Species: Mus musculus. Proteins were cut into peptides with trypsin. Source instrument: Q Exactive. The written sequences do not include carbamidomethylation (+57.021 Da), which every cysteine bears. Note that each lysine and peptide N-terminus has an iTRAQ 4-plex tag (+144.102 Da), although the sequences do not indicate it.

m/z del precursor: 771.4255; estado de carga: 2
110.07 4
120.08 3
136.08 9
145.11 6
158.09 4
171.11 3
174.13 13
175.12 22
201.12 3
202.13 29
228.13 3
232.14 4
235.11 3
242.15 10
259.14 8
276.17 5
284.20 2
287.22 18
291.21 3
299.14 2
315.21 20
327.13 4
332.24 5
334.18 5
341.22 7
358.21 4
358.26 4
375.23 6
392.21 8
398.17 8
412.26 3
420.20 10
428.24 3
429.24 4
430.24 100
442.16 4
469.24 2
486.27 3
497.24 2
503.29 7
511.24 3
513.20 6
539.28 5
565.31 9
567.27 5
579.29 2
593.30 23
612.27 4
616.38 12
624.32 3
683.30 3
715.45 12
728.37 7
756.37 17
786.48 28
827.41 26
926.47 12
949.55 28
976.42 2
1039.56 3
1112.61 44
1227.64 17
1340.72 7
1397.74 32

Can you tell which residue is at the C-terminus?
That is arginine (R).

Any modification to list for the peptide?
No modification to report.

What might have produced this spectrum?
GLDYYAVLQVTR
Reliability: 99%

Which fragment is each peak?
| m/z | ion |
|---|---|
| 136.08 | imm(Y) |
| 145.11 | whole tag |
| 158.09 | y1-NH3 |
| 171.11 | internal AV |
| 174.13 | a1 |
| 175.12 | y1 |
| 201.12 | internal VT |
| 202.13 | b1 |
| 228.13 | internal QV |
| 235.11 | internal YA |
| 242.15 | internal LQ |
| 259.14 | y2-NH3 |
| 276.17 | y2 |
| 284.20 | internal AVL |
| 287.22 | a2 |
| 299.14 | internal YY-CO |
| 315.21 | b2 |
| 327.13 | internal YY |
| 334.18 | internal YAV |
| 341.22 | internal VLQ |
| 358.21 | y3-NH3 |
| 375.23 | y3 |
| 398.17 | internal YYA |
| 412.26 | internal AVLQ |
| 430.24 | b3 |
| 442.16 | internal DYY |
| 486.27 | y4-NH3 |
| 497.24 | internal YYAV |
| 503.29 | y4 |
| 513.20 | internal DYYA |
| 565.31 | a4 |
| 593.30 | b4 |
| 616.38 | y5 |
| 715.45 | y6 |
| 728.37 | a5 |
| 756.37 | b5 |
| 786.48 | y7 |
| 827.41 | b6 |
| 926.47 | b7 |
| 949.55 | y8 |
| 1039.56 | b8 |
| 1112.61 | y9 |
| 1227.64 | y10 |
| 1340.72 | y11 |

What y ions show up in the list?
y1, y2, y3, y4, y5, y6, y7, y8, y9, y10 and y11.

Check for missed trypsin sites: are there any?
No missed cleavages.